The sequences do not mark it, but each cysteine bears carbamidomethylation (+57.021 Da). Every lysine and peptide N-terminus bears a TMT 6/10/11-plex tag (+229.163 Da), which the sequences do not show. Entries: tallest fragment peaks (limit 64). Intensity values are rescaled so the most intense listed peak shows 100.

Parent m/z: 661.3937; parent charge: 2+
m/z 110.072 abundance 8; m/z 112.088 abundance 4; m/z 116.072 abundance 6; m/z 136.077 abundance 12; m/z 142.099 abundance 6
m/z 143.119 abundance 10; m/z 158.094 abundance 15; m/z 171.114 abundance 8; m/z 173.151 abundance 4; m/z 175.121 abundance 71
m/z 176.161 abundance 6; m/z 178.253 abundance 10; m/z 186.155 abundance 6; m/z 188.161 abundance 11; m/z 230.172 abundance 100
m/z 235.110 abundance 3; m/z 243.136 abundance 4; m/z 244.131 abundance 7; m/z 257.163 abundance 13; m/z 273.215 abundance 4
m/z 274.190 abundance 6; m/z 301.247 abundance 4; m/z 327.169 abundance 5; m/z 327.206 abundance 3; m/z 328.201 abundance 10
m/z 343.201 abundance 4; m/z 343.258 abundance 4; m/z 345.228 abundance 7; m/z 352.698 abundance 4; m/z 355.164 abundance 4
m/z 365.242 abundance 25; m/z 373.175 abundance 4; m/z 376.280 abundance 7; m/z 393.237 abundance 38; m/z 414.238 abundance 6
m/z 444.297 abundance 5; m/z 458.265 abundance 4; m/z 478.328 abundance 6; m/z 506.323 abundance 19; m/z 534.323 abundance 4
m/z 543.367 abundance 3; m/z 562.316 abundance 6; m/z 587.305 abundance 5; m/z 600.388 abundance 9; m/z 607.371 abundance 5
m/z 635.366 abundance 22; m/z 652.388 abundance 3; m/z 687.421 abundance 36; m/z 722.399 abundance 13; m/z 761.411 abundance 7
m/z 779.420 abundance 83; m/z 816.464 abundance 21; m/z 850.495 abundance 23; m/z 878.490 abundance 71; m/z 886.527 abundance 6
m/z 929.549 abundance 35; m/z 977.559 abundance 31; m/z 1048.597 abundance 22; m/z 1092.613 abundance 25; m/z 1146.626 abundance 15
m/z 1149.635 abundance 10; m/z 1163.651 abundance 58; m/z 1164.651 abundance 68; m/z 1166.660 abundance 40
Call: YLESGVVAVR (confidence 99%)
Modifications: only the fixed ones
Molecular formula: C57[13C]4H101N14[15N]O17
Theoretical neutral mass: 1320.7604 Da
Precursor mass error: +9.4 ppm
Cleavages seen: 9 of 9
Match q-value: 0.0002
Protein match: Amidohydrolase (Dhaf_2941, B8FYP1)
Location: 116-125
Species: Desulfitobacterium hafniense
Fragment matches: {"R-NH3 immonium": 112.088, "Y immonium": 136.077, "VA-CO internal": 143.119, "y1-NH3": 158.094, "VA internal": 171.114, "y1": 175.121, "intact tag": 230.172, "LE internal": 243.136, "SGV internal": 244.131, "y2-NH3": 257.163, "y2": 274.190, "GVVA internal": 327.206, "y3-NH3": 328.201, "SGVV internal": 343.201, "y3": 345.228, "a1": 365.242, "ESGV internal": 373.175, "b1": 393.237, "y4": 444.297, "a2": 478.328, "b2": 506.323, "y5": 543.367, "y6": 600.388, "a3": 607.371, "b3": 635.366, "p-H2O(2+)": 652.388, "y7": 687.421, "b4": 722.399, "b5-H2O": 761.411, "b5": 779.420, "y8": 816.464, "a6": 850.495, "b6": 878.490, "y9": 929.549, "b7": 977.559, "b8": 1048.597}

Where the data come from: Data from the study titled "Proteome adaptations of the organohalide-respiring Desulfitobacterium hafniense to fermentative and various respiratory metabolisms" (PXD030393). The sample under study is from Desulfitobacterium hafniense DCB-2. Conditions of this sample: strain: DCB-2; material: cells; extract: OFF-Gel peptide fraction; fraction: 07. Proteins were cut into peptides with trypsin. The peptide ions were fragmented by HCD; the mass spectrometer was Orbitrap Fusion Lumos.